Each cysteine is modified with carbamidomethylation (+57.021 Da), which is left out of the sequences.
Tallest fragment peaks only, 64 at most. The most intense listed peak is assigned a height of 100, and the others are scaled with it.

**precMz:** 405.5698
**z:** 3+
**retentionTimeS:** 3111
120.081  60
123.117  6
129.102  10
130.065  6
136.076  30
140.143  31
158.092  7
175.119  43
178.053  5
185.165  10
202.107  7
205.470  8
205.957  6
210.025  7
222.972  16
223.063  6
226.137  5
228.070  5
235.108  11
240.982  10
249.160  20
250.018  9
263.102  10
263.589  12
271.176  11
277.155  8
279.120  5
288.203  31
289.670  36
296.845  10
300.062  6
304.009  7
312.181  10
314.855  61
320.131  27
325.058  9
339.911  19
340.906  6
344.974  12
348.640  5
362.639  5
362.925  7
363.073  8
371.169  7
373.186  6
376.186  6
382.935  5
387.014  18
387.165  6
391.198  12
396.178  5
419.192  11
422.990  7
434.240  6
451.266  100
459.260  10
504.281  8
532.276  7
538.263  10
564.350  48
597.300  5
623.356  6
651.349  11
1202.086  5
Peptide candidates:
  FKDFLLYLR (prob. 0.99)
Modified residues: none
Precursor mass error: +1.3 ppm
Matched intensity: 49%
Backbone bonds with an ion: 6 of 8
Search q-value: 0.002
Protein's organism: Homo sapiens
Stretches of unproven order: F1-D3
Peak labels:
ion	m/z
y3	451.266
imm F	120.081
y4	564.350
y1	175.119
y2	288.203
imm Y	136.076
int LY-CO	249.160
b3	391.198
b5	651.349
y2-NH3	271.176
int DF-CO	235.108
int DF	263.102
b4	538.263
int LY	277.155
int KDFL	504.281
y1-NH3	158.092
y3-NH3	434.240
int DFL	376.186
b3-H2O	373.186
a5	623.356
y3(2+)	226.137

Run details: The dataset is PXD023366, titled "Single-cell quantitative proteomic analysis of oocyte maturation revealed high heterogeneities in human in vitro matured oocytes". Material from Homo sapiens was analysed. The sample: material: oocyte (single cell); time: metaphase II; treatment: in vitro maturation. Protein digestion was performed with trypsin. Instrument: Q Exactive HF (fragmentation by HCD).